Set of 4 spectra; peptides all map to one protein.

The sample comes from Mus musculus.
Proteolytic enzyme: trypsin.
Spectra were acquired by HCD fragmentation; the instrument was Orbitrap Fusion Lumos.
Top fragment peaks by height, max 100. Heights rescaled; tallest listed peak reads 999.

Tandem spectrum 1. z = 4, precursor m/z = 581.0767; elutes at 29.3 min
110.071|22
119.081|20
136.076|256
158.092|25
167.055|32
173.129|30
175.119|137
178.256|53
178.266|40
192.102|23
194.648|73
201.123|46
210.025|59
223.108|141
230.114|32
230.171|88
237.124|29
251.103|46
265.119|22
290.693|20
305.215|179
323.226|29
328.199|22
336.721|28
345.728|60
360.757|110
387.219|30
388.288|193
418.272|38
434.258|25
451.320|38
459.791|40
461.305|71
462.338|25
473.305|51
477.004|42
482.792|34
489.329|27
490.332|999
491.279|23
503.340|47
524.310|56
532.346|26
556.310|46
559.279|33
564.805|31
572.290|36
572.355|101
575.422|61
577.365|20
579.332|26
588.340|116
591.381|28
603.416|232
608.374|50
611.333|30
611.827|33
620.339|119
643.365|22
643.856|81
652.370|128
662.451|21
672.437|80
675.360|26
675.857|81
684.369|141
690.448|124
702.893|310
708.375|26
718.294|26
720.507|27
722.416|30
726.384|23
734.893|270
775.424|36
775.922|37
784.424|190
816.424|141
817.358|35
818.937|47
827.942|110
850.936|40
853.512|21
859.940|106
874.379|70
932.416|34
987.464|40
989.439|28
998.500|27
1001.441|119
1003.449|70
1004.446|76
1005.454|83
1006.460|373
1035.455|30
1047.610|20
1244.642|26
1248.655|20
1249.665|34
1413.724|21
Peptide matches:
1. GK[TMTpro]LSYTQQM[Oxidation]EDLK[TMTpro]R [very high]
Fragment ions:
imm(Y): 136.076
y1-NH3: 158.092
internal LS-CO: 173.129
y1: 175.119
internal LS: 201.123
internal SY-CO: 223.108
internal TQ: 230.114
internal YT-CO: 237.124
internal SY: 251.103
internal YT: 265.119
whole tag: 305.215
b4-H2O++: 336.721
b4++: 345.728
y3++: 360.757
y4++: 418.272
a2: 462.338
b2-NH3: 473.305
y5++: 482.792
b2: 490.332
y6-CH4SO++: 524.310
y6++: 556.310
a3: 575.422
y7-CH4SO++: 588.340
b3: 603.416
y7-NH3++: 611.827
y7++: 620.339
y8-CH4SO++: 652.370
a4: 662.451
b4-H2O: 672.437
y8-H2O++: 675.360
y8-NH3++: 675.857
y8++: 684.369
b4: 690.448
y9-CH4SO++: 702.893
y3: 720.507
y9-NH3++: 726.384
y9++: 734.893
y10-CH4SO++: 784.424
y10++: 816.424
y11-CH4SO++: 827.942
y11-H2O++: 850.936
b5: 853.512
y11++: 859.940
y6-CH4SO: 1047.610

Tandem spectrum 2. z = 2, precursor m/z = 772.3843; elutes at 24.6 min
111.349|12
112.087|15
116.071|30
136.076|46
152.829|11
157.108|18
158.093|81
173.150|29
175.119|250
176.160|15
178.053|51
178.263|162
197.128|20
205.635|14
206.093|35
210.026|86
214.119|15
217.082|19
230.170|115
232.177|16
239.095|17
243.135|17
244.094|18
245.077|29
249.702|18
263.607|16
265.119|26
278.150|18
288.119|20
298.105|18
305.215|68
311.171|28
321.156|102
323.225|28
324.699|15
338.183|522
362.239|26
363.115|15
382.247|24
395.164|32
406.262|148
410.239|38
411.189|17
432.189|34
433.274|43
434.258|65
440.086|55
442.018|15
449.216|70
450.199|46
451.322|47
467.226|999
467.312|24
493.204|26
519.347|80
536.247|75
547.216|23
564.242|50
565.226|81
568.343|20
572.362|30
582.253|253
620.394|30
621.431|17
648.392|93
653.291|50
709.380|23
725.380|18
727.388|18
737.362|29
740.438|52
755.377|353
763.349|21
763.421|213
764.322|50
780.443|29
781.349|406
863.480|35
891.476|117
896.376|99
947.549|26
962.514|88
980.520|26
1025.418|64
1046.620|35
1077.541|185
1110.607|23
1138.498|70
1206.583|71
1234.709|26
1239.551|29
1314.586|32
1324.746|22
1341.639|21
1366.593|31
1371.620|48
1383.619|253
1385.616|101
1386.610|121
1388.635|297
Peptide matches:
1. [TMTpro]-TLEDQAN[Deamidated]EYR [very high]
Fragment ions:
imm(R-NH3): 112.087
imm(Y): 136.076
y1-H2O: 157.108
y1-NH3: 158.093
y1: 175.119
internal ED-CO: 217.082
internal LE: 243.135
internal DQ: 244.094
internal ED: 245.077
whole tag: 305.215
y2-NH3: 321.156
y2: 338.183
b1: 406.262
y3-H2O: 449.216
y3-NH3: 450.199
y3: 467.226
b2: 519.347
y4-H2O: 564.242
y4-NH3: 565.226
y4: 582.253
a3: 620.394
b3: 648.392
y5: 653.291
b4: 763.421
y6-NH3: 764.322
y6: 781.349
a5: 863.480
b5: 891.476
y7: 896.376
b6: 962.514
y8: 1025.418
b7: 1077.541
y9: 1138.498
b8: 1206.583

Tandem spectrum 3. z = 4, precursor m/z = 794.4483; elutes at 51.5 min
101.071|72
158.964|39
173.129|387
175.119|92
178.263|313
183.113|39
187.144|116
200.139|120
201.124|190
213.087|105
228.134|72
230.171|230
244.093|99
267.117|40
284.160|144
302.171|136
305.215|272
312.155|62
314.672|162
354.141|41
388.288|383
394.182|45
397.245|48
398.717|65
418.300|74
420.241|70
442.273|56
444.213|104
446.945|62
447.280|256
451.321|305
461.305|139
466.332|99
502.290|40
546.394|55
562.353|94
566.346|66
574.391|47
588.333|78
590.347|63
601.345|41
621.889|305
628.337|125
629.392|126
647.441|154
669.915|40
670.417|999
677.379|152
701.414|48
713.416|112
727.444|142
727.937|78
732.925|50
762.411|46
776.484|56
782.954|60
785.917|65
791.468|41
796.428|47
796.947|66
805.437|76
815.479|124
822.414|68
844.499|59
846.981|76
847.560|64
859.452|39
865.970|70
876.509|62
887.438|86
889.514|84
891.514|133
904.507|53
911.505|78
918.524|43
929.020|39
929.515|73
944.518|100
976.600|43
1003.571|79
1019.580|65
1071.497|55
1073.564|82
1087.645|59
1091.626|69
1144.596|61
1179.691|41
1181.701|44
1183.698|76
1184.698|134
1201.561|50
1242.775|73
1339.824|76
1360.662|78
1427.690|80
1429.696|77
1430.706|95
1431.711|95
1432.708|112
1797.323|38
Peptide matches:
1. TVTIK[TMTpro]EDQVM[Oxidation]QQNPPK[TMTpro]FDK[TMTpro] [very high]
Fragment ions:
imm(Q): 101.071
a2: 173.129
b2-H2O: 183.113
b2: 201.124
b3-H2O: 284.160
b3: 302.171
whole tag: 305.215
b4-H2O: 397.245
y6+++: 447.280
y1: 451.321
y2: 566.346
b8-H2O++: 601.345
y5++: 621.889
internal TIK[TMTpro]: 647.441
y6++: 670.417
internal K[TMTpro]ED: 677.379
y3: 713.416
y7++: 727.444
internal TIK[TMTpro]E: 776.484
y8-NH3++: 782.954
y8++: 791.468
internal K[TMTpro]EDQ: 805.437
y9-NH3++: 846.981
b5: 847.560
internal PPK[TMTpro]FD: 889.514
y10++: 929.020
y10++ isotope: 929.515
b6: 976.600
b7: 1091.626
y5: 1242.775
y6: 1339.824

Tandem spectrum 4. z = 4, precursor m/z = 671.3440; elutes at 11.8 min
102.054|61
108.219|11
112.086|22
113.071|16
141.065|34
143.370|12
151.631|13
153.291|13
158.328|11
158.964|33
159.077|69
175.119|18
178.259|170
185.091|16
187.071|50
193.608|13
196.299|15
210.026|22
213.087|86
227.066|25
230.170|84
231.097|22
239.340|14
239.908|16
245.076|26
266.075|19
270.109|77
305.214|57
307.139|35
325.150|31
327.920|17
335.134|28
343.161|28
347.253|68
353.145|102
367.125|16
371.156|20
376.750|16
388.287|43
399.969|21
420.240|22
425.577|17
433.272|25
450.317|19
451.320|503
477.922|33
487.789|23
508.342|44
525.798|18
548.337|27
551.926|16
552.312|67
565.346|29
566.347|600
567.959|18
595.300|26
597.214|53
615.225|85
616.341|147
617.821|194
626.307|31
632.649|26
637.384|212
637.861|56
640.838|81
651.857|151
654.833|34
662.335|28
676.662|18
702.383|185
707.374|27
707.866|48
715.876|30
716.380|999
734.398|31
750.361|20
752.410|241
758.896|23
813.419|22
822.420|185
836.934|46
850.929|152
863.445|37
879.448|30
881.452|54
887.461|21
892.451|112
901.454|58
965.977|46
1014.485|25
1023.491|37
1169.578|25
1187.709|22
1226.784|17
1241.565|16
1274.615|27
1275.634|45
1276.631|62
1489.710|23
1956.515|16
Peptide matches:
1. QK[TMTpro]QREEQAEPDGTEDADK[TMTpro] [very high]
Fragment ions:
imm(E): 102.054
imm(R-NH3): 112.086
internal GT-H2O: 141.065
internal GT: 159.077
internal PD-CO: 185.091
internal DA: 187.071
internal PD: 213.087
internal ED-H2O: 227.066
internal TE: 231.097
internal ED: 245.076
internal PDG: 270.109
whole tag: 305.214
internal PDGT: 371.156
y1: 451.320
b9+++: 477.922
b5++: 487.789
y2-H2O: 548.337
b6++: 552.312
y2: 566.347
internal PDGTED: 615.225
b7++: 616.341
y9++: 626.307
y3: 637.384
b8++: 651.857
b9-H2O++: 707.374
b9-NH3++: 707.866
b9++: 716.380
y4-H2O: 734.398
y4: 752.410
b11-H2O++: 813.419
b11++: 822.420
b12++: 850.929
y5-H2O: 863.445
y5: 881.452
b13-H2O++: 892.451
b13++: 901.454
b14++: 965.977
b15-H2O++: 1014.485
b15++: 1023.491

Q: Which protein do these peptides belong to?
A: Myosin-6 (Myh6, Q02566).